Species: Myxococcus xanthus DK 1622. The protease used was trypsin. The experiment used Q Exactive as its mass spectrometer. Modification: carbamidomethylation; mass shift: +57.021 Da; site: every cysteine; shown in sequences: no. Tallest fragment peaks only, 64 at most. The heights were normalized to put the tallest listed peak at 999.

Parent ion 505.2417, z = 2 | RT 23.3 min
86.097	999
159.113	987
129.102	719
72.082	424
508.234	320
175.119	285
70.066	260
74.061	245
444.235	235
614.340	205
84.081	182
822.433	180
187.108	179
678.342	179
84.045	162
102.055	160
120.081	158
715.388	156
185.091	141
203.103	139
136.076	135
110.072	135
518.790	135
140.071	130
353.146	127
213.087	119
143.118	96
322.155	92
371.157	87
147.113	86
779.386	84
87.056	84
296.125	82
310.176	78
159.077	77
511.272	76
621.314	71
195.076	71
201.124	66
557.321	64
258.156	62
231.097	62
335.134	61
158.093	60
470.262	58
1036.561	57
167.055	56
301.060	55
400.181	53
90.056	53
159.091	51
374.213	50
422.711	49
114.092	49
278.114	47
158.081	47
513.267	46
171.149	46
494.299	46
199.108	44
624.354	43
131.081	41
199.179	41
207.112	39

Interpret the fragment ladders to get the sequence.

The neutral mass is 1008.469 Da for the 2+ precursor at m/z 505.2417.

The y ladder begins at 19.018 (water plus a proton) and is read from the C-terminus:
y1 175.119: +156.101 = R
y2 322.155: +147.036 = M(+15.99)
y3 508.234: +186.079 = W
y4 621.314: +113.080 = L/I
y5 678.342: +57.028 = G
y6 779.386: +101.044 = T
MH+ - last y ion: 230.09 = a gap, perhaps E + T, or M + V

So far the sequence reads [230.09 Da]TGLWM[Oxidation]R, with masses in place of the unread parts. L stands for leucine or isoleucine, which have the same mass.

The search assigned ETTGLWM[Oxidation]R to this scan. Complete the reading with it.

The gap of 230.09 is ET, calculated 230.090.
Total: 1008.470 Da calculated, 1008.469 Da from the precursor.

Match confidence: 99%
Matched peaks: y1 (175.119), y2 (322.155), y3 (508.234), y4 (621.314), y5 (678.342), y6 (779.386), b2 (231.097), y1-NH3 (158.093), y2-CH4SO (258.156), y3-CH4SO (444.235), y4-CH4SO (557.321), y5-CH4SO (614.340), y6-CH4SO (715.388), b2-H2O (213.087), b4-H2O (371.157), a1 (102.055), a2 (203.103), Imm-T (74.061), Imm-E-H2O (84.045), Imm-L/I (86.097), Imm-W (159.091)